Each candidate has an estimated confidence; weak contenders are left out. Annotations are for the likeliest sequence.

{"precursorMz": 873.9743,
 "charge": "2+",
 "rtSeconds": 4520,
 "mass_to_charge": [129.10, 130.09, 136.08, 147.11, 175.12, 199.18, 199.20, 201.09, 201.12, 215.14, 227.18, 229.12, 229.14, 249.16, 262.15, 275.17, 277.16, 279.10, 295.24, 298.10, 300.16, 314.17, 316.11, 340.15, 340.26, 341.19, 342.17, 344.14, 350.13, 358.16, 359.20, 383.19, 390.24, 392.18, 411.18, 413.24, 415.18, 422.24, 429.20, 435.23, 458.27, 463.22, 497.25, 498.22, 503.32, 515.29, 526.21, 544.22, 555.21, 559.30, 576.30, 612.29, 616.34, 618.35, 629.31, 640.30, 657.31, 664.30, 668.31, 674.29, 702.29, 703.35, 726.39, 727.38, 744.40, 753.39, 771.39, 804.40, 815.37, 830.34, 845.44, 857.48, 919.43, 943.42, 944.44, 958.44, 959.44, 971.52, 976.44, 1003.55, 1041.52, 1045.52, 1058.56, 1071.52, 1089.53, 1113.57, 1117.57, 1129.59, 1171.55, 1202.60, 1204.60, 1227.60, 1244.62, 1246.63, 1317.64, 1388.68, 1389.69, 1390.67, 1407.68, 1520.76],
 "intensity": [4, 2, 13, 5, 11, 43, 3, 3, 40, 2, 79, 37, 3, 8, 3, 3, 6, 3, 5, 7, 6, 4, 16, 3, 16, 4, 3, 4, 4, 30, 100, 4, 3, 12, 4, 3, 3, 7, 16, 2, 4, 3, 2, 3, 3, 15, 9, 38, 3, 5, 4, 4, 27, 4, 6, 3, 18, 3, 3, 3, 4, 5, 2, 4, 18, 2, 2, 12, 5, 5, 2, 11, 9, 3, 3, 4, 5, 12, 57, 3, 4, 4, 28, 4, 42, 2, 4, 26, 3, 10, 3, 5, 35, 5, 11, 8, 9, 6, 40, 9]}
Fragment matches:
* 175.12 = y1
* 359.20 = y3
* 857.48 = y8
* 971.52 = y9
* 1058.56 = y10
* 1129.59 = y11
* 1244.62 = y12
* 1407.68 = y13
* 1520.76 = y14
* 227.18 = b2
* 340.26 = b3
* 503.32 = b4
* 618.35 = b5
* 559.30 = b10^2
* 341.19 = y3-H2O
* 342.17 = y3-NH3
* 1041.52 = y10-NH3
* 1227.60 = y12-NH3
* 1389.69 = y13-H2O
* 1390.67 = y13-NH3
* 199.18 = a2
* 279.10 = internal YD
* 350.13 = internal YDA
* 390.24 = internal LIY
* 136.08 = imm(Y)
Suggested sequence: LLIYDASNRATGIP(+15.99)AR
How sure: less likely, 35%
Could also be: anything else (more likely than not, 65%)

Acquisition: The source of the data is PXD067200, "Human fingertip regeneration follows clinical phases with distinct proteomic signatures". The sample was obtained from Homo sapiens. Recorded for this sample: material: wound fluid; clinical group: fingertip amputation wound; treatment: silicone finger cap. The protein sample was treated with trypsin for digestion. Measurements were performed with Q Exactive HF as the instrument.